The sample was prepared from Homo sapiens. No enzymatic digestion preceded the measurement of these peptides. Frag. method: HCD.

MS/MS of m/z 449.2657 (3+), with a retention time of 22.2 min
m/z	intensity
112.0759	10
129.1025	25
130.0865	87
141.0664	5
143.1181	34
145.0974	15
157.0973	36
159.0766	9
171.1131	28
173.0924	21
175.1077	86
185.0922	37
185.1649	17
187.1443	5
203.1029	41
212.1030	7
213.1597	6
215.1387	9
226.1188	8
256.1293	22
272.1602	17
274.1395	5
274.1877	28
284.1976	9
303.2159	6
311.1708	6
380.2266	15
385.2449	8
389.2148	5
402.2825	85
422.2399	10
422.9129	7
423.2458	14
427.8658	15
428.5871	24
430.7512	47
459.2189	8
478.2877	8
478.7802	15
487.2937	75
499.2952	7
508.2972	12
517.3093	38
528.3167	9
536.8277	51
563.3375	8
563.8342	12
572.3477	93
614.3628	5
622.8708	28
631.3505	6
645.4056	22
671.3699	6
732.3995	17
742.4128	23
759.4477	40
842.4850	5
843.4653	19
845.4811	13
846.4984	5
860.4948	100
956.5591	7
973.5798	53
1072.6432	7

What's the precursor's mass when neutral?
Mass (neutral) 1344.775 Da, computed as (m/z − 1.00728) × 3.

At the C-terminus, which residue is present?
Lysine, symbol K.

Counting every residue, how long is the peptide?
Residue count: 12.

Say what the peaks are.
y2 +RK	303.2159
y3 +V	402.2825
y4 +D	517.3093
y5 +K	645.4056
y6 +N	759.4477
y6²⁺	380.2266
y7 +T	860.4948
y7²⁺	430.7512
y8 +I	973.5798
y8²⁺	487.2937
y9 +V	1072.6432
y9²⁺	536.8277
y10²⁺ +A	572.3477
y11²⁺ +T	622.8708
b2 +TT	203.1029
b3 +A	274.1395
y1-H2O	129.1025
y1-NH3	130.0865
y4-H2O	499.2952
y7-H2O	842.4850
y7-NH3	843.4653
y7-NH3²⁺	422.2399
y8-NH3	956.5591
y8-H2O²⁺	478.2877
y8-NH3²⁺	478.7802
y9-NH3²⁺	528.3167
y10-H2O²⁺	563.3375
y10-NH3²⁺	563.8342
y11-NH3²⁺	614.3628
b2-H2O	185.0922
b3-H2O	256.1293
a2	175.1077
int AV-CO	143.1181
int TA-CO	145.0974
int AV	171.1131
int TA	173.0924
int VI-CO	185.1649
int IT-CO	187.1443
int VI	213.1597
int IT	215.1387
int TAV	272.1602
int AVI	284.1976
int TAVI	385.2449
int TNKD	459.2189

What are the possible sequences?
#1 TTAVITNKDVRK	0.99

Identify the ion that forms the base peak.
For m/z 860.4948, the assignment is y7: the last 7 residues (TNKDVRK), charge 1+.

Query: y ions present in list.
y2, y3, y4, y5, y6, y7, y8, y9, y10 and y11.